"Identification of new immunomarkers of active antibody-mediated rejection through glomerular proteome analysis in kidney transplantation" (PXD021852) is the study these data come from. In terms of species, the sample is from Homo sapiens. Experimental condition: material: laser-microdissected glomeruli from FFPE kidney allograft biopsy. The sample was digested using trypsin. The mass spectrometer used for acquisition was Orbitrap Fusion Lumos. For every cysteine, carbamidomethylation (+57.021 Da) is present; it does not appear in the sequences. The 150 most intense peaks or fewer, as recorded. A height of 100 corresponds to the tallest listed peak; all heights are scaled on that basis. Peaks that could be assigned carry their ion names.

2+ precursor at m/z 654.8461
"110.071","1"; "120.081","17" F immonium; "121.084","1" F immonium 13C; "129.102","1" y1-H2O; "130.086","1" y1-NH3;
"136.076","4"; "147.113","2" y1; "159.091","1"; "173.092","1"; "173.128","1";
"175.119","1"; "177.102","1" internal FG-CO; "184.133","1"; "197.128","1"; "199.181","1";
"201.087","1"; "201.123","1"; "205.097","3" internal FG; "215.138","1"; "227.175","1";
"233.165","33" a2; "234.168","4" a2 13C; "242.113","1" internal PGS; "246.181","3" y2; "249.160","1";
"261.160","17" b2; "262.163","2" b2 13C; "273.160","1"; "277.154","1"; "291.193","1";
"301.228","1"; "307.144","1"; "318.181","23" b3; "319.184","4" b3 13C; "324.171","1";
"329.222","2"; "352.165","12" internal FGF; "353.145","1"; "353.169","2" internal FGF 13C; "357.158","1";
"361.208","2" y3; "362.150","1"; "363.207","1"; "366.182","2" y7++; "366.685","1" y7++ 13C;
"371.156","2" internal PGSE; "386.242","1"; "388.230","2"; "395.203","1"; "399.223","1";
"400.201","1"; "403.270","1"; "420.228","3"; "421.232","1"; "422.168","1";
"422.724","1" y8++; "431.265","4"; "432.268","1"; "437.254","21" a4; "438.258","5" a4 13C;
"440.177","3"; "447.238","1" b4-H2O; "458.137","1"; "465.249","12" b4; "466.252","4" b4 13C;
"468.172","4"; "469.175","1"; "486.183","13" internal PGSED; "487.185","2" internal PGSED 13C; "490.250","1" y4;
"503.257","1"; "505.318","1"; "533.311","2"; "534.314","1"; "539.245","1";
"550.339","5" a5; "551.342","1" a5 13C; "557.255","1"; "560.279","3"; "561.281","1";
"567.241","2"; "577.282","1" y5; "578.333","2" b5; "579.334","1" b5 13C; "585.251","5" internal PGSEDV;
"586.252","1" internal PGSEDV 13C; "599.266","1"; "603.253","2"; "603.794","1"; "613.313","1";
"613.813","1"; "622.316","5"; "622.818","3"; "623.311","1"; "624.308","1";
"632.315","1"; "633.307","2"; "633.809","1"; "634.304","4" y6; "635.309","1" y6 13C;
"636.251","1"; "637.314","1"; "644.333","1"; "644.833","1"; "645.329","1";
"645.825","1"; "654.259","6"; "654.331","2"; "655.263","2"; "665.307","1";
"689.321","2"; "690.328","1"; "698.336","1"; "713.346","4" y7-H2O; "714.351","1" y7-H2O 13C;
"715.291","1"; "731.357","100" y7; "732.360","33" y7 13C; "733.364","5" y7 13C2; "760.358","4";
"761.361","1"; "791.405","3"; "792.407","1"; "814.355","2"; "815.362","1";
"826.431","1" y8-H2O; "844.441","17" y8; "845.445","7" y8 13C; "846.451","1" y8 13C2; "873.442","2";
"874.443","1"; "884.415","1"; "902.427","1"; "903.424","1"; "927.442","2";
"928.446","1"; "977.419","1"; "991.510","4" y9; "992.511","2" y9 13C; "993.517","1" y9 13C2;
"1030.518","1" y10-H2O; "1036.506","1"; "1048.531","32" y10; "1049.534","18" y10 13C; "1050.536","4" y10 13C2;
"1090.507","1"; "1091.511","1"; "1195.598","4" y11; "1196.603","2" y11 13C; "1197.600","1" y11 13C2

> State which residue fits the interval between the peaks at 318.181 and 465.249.
The gap amounts to 147.068; the matching residue is phenylalanine (F) at residue mass 147.068.

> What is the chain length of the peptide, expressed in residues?
Length: 12 residues.

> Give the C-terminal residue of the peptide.
K = lysine.

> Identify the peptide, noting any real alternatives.
- LFGFIPGSEDVK (99%)

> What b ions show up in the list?
b2, b3, b4 and b5.

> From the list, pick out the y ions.
y1, y2, y3, y4, y5, y6, y7, y8, y9, y10 and y11.

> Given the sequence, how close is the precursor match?
The theoretical value, m/z 654.8454, yields a relative error of +1.1 ppm.